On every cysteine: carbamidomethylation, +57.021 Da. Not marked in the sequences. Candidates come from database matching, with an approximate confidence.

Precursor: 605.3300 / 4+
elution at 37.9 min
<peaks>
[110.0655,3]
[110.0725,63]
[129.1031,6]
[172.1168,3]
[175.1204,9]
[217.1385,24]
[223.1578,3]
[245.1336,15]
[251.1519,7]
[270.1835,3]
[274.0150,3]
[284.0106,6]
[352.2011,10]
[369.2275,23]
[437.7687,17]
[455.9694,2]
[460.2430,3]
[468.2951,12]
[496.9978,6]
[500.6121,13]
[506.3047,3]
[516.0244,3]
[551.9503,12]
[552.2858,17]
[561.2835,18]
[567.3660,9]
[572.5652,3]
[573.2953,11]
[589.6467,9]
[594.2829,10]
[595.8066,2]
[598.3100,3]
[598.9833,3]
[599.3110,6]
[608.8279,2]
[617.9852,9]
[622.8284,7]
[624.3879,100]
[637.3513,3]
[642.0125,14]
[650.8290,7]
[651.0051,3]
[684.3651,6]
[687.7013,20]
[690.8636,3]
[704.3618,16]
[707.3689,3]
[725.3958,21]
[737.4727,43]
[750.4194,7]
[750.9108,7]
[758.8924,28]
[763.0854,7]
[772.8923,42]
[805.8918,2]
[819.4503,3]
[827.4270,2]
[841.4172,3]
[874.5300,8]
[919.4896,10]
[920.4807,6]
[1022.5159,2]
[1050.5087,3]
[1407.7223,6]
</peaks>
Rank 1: MLIHMRHPEVYHHLGVVPPR, probability 0.99
PTMs: none; Chemical formula: C110H172N34O24S2; Calculated monoisotopic mass: 2417.2725 Da; Explained intensity: 77%; Protein match: Nuclear valosin-containing protein-like (NVL, O15381); Position in protein: 280-299; Protein's organism: Homo sapiens; Measured neutral mass: 2417.291 Da
Annotated peaks:
110.0725  immonium H
175.1204  y1
217.1385  a2
223.1578  IH-CO internal
245.1336  b2
251.1519  IH internal
270.1835  LGV internal
352.2011  y3-NH3
369.2275  y3
437.7687  y8²⁺
460.2430  b7²⁺
468.2951  y4
500.6121  y13³⁺
506.3047  y9²⁺
516.0244  y17⁴⁺
561.2835  b13³⁺
567.3660  y5
573.2953  b9²⁺
598.9833  b14³⁺
617.9852  b15³⁺
622.8284  b10²⁺
624.3879  y6
642.0125  y16³⁺
651.0051  b16³⁺
687.7013  y17³⁺
704.3618  b11²⁺
725.3958  y18³⁺
737.4727  y7
750.4194  y13²⁺
763.0854  y19³⁺
772.8923  b12²⁺
841.4172  b13²⁺
874.5300  y8
919.4896  b7
1407.7223  b11

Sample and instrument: The material is from Homo sapiens. The proteins underwent trypsin digestion. Fragmentation method: HCD.